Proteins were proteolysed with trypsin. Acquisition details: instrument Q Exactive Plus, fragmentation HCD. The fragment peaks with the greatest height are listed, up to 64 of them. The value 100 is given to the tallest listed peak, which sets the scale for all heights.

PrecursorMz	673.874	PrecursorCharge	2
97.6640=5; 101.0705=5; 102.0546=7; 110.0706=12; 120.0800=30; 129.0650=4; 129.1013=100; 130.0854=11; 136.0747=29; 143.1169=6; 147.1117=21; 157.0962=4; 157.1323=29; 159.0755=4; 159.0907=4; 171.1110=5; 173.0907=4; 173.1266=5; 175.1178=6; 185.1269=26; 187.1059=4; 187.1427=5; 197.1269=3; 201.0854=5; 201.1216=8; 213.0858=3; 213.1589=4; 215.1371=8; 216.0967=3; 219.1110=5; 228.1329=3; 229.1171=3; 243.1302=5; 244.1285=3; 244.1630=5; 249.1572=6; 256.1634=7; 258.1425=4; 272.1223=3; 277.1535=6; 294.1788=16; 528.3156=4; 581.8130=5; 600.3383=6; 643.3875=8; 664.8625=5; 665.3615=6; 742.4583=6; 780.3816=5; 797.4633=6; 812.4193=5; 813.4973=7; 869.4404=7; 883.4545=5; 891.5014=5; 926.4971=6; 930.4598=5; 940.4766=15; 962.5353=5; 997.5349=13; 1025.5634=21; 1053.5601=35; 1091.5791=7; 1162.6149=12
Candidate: ALAEAAREAGLKF
Conf.: 0.99
Modifications: none; Elemental formula: C60H99N17O18; Monoisotopic mass: 1345.7354 Da; Matched intensity: 40%; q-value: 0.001; Precursor neutral mass: 1345.733 Da; Residues the ladder does not order: A1-L2, A6-E8, K12-F13
Fragment annotation: 294.1788 = y2; 891.5014 = y8; 962.5353 = y9; 1091.5791 = y10; 1162.6149 = y11; 581.8130 = y11++; 185.1269 = b2; 256.1634 = b3; 812.4193 = b8; 883.4545 = b9; 940.4766 = b10; 1053.5601 = b11; 277.1535 = y2-NH3; 157.1323 = a2; 1025.5634 = a11; 664.8625 = prec-H2O++; 665.3615 = prec-NH3++; 272.1223 = int. AEA; 102.0546 = imm E; 120.0800 = imm F